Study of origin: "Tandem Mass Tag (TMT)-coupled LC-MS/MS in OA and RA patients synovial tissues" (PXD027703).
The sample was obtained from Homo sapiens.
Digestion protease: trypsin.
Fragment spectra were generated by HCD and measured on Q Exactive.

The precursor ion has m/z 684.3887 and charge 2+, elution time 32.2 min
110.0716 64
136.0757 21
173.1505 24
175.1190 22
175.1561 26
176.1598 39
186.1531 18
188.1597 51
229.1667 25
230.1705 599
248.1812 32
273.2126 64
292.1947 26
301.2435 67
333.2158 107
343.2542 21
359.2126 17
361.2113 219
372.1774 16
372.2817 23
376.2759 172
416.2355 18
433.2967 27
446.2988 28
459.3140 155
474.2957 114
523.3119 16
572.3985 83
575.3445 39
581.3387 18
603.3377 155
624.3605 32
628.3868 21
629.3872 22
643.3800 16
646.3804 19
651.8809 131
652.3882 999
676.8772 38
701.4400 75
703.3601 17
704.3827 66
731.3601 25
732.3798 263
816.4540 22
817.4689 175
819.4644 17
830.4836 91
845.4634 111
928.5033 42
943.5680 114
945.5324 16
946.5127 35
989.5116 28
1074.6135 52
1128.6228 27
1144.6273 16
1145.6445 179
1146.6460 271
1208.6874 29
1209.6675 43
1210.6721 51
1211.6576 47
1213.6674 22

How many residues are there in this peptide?
A total of 7 residues.

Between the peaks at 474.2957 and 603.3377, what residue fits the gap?
Measured gap 129.0420 versus residue mass 129.0426: a match to glutamate (E).

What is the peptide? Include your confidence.
1) [TMT6plex]-MLEEIM[Oxidation]K[TMT6plex] - 0.99

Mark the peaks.
230.17: cleaved tag, 333.22: a1, 361.21: b1, 372.18: internal LEE, 376.28: y1, 446.30: a2, 459.31: y2-CH4SO, 474.30: b2, 523.31: y2, 572.40: y3-CH4SO, 575.34: a3, 603.34: b3, 652.39: prec-CH4SO++, 701.44: y4-CH4SO, 704.38: a4, 732.38: b4, 817.47: a5, 830.48: y5-CH4SO, 845.46: b5, 928.50: b6-CH4SO, 943.57: y6-CH4SO

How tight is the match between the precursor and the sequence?
Using the theoretical m/z of 684.3876, one obtains an error of +1.6 ppm.